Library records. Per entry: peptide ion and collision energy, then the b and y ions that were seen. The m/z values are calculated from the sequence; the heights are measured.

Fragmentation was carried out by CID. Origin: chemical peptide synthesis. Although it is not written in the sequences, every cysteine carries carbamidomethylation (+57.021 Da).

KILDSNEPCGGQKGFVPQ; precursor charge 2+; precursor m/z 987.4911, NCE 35
343.198 2 y3
355.270 2 b3
470.297 11 b4
557.329 1 b5
671.372 3 b6
675.382 5 y6
714.351 1 b13²⁺
742.862 2 b14²⁺
800.415 36 b7
803.441 1 y7
810.360 1 y15²⁺
816.396 9 b15²⁺
860.462 3 y8
865.930 100 b16²⁺
897.468 3 b8
914.457 24 b17²⁺
917.484 3 y9
923.444 10 y17²⁺
1057.498 5 b9
1114.520 5 b10
1171.541 3 b11
1174.567 32 y11
1299.600 9 b12
1303.610 3 y12
1417.653 2 y13
1427.695 9 b13
1484.716 1 b14
1504.685 20 y14
1619.712 4 y15
1631.785 7 b15
1730.853 66 b16
1732.796 3 y16

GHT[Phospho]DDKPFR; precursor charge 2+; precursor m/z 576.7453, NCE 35
175.119 11 y1
195.088 43 b2
246.068 4 b4²⁺
274.171 4 y4²⁺
303.581 4 b5²⁺
322.187 3 y2
331.685 6 y5²⁺
376.102 10 b3
389.198 17 y6²⁺
416.155 2 b7²⁺
419.240 70 y3
479.705 20 y7²⁺
489.689 7 b8²⁺
491.129 38 b4
547.335 100 y4
548.235 68 y8²⁺
606.156 53 b5
662.362 31 y5
734.250 31 b6
777.389 62 y6
831.303 1 b7
958.403 15 y7
978.372 13 b8

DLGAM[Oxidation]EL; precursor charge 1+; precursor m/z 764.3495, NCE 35
261.145 1 y2
286.140 1 b3
357.177 4 b4
408.180 31 y3
479.217 7 y4
504.212 46 b5
536.238 28 y5
633.255 100 b6
649.323 3 y6

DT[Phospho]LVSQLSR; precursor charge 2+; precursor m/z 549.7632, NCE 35
175.119 2 y1
262.151 12 y2
297.048 3 b2
375.235 12 y3
410.132 9 b3
492.250 10 y8²⁺
503.294 9 y4
509.201 54 b4
590.326 100 y5
596.233 2 b5
689.394 22 y6
724.291 3 b6
802.478 5 y7
837.375 4 b7
924.407 2 b8